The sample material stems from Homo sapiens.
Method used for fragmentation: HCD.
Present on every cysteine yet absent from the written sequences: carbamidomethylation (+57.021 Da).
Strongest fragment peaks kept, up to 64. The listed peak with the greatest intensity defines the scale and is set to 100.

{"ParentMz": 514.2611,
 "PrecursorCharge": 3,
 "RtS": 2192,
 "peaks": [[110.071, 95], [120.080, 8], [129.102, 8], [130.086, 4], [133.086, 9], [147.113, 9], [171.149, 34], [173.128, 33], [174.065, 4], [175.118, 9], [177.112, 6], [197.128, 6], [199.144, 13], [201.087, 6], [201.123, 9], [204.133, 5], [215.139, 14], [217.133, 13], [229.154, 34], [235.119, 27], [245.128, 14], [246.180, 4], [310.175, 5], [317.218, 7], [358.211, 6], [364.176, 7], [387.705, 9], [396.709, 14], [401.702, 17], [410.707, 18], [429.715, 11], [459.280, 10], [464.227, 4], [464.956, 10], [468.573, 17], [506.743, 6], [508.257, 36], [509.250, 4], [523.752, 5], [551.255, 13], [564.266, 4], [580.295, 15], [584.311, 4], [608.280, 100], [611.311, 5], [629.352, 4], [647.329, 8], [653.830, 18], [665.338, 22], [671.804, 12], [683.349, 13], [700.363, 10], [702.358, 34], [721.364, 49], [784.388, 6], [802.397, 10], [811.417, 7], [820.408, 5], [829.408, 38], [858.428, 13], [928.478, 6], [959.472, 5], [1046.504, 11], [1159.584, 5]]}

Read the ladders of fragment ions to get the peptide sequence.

The neutral mass is 1539.761 Da for the 3+ precursor at m/z 514.2611.

y-ion ladder, read starting at the C-terminus, from H2O plus a proton (19.018):
y1 175.118: +156.100 = R
y ion 464.227: +289.109 = a stretch that the mass alone does not identify
y ion 551.255: +87.028 = S
y ion 608.280: +57.025 = G
y ion 721.364: +113.084 = L/I
y ion 858.428: +137.064 = H
y ion 959.472: +101.044 = T
y ion 1046.504: +87.032 = S
y ion 1159.584: +113.080 = L/I
What is left from the last y ion to MH+: 381.18 = a stretch that the mass alone does not identify

Starting from a proton (1.007), the b series reads from the N-terminus:
b2 235.119: +234.112 = perhaps A + Y, or F + S, or H + P (order unknown)
b ion 683.349: +448.230 = a stretch that the mass alone does not identify
b ion 820.408: +137.059 = H

Given the precursor mass, the b ion at 235.119 and the y ion at 1159.584 break bonds that are 147.07 apart: F

Together the steps give [gap 234.112]FLSTHLGS[gap 289.109]R, with each open stretch written as its mass. Leu and Ile weigh the same, so both are written L.

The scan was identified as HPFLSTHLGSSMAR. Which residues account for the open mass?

The gap of 234.112 is HP, calculated 234.112.
The gap of 289.109 is SMA, calculated 289.110.
Calculated mass 1539.762 Da; observed 1539.761 Da.

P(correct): 99%
Fragment ions:
- 175.118: y1
- 464.227: y4
- 551.255: y5
- 608.280: y6
- 721.364: y7
- 858.428: y8
- 429.715: y8^2
- 959.472: y9
- 1046.504: y10
- 523.752: y10^2
- 1159.584: y11
- 580.295: y11^2
- 653.830: y12^2
- 702.358: y13^2
- 468.573: y13^3
- 235.119: b2
- 683.349: b6
- 820.408: b7
- 410.707: b7^2
- 364.176: b3-H2O
- 665.338: b6-H2O
- 802.397: b7-H2O
- 401.702: b7-H2O^2
- 508.257: precursor-H2O^3
- 173.128: internal LS-CO
- 201.123: internal LS
- 217.133: internal PF-CO
- 245.128: internal PF
- 358.211: internal PFL
- 110.071: H immonium
- 120.080: F immonium